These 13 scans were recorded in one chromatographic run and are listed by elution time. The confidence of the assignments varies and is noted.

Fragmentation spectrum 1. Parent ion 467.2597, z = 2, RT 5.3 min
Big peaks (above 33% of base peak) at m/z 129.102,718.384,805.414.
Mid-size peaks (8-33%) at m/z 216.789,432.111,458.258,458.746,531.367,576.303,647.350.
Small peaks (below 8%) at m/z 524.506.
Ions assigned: y7 (718.384), y8 (805.414), precursor-H2O++ (458.258), precursor-NH3++ (458.746)
Interpretation: KSIGSASQR, probability 90%

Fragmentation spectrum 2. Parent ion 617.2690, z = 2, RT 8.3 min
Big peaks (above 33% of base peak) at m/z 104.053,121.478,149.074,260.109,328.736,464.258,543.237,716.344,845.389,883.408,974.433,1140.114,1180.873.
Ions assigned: y4 (464.258), y6 (716.344), y7 (845.389), y8 (974.433), b2 (260.109), y9-NH3++ (543.237), immonium M (104.053)
Interpretation: MQEEHDAFAR, probability 90%

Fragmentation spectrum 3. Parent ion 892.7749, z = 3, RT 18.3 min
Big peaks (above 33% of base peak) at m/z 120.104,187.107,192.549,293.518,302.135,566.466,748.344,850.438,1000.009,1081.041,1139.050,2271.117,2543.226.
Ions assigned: y17++ (850.438), y21++ (1081.041), b2 (187.107), b3 (302.135)
Interpretation: VSDVDYINAHGTSTALNDKGETAAVK, probability 60%

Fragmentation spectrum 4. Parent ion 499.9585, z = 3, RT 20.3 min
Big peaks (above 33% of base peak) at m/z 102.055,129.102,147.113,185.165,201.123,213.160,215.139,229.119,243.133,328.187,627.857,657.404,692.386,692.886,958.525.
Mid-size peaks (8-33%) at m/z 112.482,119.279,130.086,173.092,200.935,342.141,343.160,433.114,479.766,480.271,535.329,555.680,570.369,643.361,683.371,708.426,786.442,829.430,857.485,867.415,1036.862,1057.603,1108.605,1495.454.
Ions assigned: y5 (570.369), y6 (657.404), y7 (786.442), y8 (857.485), y9 (958.525), y9++ (479.766), y10 (1057.603), y12++ (643.361), y13++ (692.886), b2 (213.160), b3 (328.187), a2 (185.165), immonium E (102.055)
Interpretation: IVDIVTAESPGLKR, probability 99%

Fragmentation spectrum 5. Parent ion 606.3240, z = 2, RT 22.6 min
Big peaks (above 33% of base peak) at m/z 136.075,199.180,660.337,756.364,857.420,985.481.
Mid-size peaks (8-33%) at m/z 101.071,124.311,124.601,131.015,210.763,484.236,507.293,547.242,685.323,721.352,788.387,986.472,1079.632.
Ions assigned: y5 (685.323), y6 (756.364), y7 (857.420), y8 (985.481), y8-H2O++ (484.236), a2 (199.180), immonium Q (101.071), immonium Y (136.075)
Interpretation: ILQTAYAFER, probability 90%

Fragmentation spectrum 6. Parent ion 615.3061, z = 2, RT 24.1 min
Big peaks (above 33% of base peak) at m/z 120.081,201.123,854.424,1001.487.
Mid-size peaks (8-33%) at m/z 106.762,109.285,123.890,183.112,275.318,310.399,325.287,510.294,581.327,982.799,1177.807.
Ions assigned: y4 (510.294), y5 (581.327), y8 (854.424), y9 (1001.487), a2 (201.123), immonium F (120.081)
Interpretation: EVFGDTASYLK, probability 90%

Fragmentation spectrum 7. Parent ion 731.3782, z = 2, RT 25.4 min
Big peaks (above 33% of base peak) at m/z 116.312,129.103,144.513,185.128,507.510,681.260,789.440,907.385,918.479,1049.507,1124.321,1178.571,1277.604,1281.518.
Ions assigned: y7 (789.440), y8 (918.479), y9 (1049.507), y10 (1178.571), b2 (185.128), y1-H2O (129.103)
Interpretation: IAVEMEEEGLITK, probability 90%

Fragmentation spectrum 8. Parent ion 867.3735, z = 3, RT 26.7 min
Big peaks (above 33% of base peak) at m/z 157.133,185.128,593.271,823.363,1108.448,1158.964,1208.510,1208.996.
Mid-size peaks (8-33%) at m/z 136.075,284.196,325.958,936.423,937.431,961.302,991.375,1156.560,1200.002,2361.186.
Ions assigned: y5 (593.271), y7 (823.363), y19++ (1108.448), y20++ (1158.964), y21++ (1208.510), b2 (185.128), b3 (284.196), y21-NH3++ (1200.002), a2 (157.133), immonium Y (136.075)
Interpretation: AIVTTDSDEHDEMGYITESAEMR, probability 60%

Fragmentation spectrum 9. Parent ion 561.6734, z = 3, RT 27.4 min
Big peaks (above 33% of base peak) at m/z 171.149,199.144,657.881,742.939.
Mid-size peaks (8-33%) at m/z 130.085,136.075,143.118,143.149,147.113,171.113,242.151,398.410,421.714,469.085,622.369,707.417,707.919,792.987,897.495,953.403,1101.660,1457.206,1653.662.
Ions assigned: y1 (147.113), y10 (1101.660), y12++ (622.369), y13++ (657.881), y14++ (707.417), y15++ (742.939), b2 (199.144), y1-NH3 (130.085), a2 (171.149), internal-VA-CO (143.118), internal-VA (171.113), internal-AVA (242.151), y14++ iso1 (707.919)
Interpretation: VVAVAAAGDKVVLETIK, probability 90%

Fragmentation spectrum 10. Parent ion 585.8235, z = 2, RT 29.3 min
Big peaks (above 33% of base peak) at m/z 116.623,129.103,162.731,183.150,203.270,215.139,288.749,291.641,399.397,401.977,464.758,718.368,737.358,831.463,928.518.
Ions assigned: y6 (718.368), y7 (831.463), y8 (928.518), y8++ (464.758), a2 (215.139)
Interpretation: ELPIEELTAR, probability 90%

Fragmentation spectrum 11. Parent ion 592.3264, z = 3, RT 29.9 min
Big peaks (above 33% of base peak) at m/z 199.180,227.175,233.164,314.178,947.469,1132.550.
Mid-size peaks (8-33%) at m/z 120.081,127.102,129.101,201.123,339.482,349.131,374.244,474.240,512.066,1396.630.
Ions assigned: y8 (947.469), y8++ (474.240), y11 (1132.550), b2 (227.175), b3 (374.244), y1-H2O (129.101), a2 (199.180), immonium F (120.081)
Interpretation: IIFIGVGGAPAYGHQFK, probability 90%

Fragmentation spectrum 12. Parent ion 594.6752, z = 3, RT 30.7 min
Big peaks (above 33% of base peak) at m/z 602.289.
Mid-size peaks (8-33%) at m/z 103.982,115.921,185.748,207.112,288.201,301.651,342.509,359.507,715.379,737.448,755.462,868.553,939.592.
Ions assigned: y5 (602.289), y5++ (301.651), y6 (715.379), b7 (755.462), b8 (868.553), b9 (939.592), b7-H2O (737.448)
Interpretation: KIDAIITLAQLPENSR, probability 90%

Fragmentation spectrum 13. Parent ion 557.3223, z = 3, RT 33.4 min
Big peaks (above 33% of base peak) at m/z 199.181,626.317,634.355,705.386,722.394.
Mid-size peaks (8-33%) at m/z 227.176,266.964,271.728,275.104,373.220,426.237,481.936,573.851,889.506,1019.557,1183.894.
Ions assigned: y5 (634.355), y6 (705.386), y8 (889.506), y13++ (722.394), b2 (227.176), a2 (199.181), internal-PFK (373.220), internal-PSQLEA (626.317)
Interpretation: LLPSQLEALAPFKDK, probability 90%

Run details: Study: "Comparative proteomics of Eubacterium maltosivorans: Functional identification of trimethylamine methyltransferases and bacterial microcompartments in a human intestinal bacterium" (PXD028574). This one is from Eubacterium maltosivorans. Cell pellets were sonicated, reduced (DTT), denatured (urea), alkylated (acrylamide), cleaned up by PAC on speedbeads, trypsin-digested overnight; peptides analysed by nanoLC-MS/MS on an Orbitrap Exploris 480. The sample: material: cells; medium: basal medium with 2.5 g/L peptone and 2.5 g/L yeast extract; treatment: carnitine; dose: 20 mM; time: late exponential phase. Digestion was done with trypsin. Setup: Orbitrap Exploris 480, HCD.